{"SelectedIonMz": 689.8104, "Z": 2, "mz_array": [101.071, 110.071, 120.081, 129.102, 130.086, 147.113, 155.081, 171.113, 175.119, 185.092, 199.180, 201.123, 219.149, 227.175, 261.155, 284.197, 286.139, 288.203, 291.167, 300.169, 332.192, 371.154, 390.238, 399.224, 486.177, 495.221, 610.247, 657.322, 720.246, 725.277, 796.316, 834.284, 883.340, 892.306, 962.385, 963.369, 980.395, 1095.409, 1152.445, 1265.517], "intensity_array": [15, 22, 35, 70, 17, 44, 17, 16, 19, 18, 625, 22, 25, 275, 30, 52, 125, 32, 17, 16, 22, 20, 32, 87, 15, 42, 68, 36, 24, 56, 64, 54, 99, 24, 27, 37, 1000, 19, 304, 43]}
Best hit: ILGDPSADDM[Dioxidation]ANK (good, 90%)
Formula: C55H91N15O24S
Calculated monoisotopic mass: 1377.6082 Da
Precursor error: -1.4 ppm
Bonds covered: 12 of 12
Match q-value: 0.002
Protein match: Fast skeletal muscle myosin light polypeptide 3 (mylz3, Q9I8U7)
Measured neutral mass: 1377.606 Da
Stretches of unproven order: none
Annotated peaks:
129.102: y1-H2O
130.086: y1-NH3
147.113: y1
171.113: int(LG)
185.092: int(PS)
199.180: a2
227.175: b2
261.155: y2
284.197: b3
286.139: int(LGD)
332.192: y3
371.154: int(DPSA)
399.224: b4
495.221: y4
610.247: y5
725.277: y6
796.316: y7
883.340: y8
962.385: y9-H2O
963.369: y9-NH3
980.395: y9
1095.409: y10
1152.445: y11
1265.517: y12

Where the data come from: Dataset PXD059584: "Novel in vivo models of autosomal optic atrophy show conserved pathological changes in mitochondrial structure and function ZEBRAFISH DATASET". Organism of origin: Danio rerio. Recorded for this sample: material: larval heads. Digested with trypsin. The peptides were measured on Q Exactive. Processing: isotope clusters collapsed and converted to charge 1; other peaks left as measured.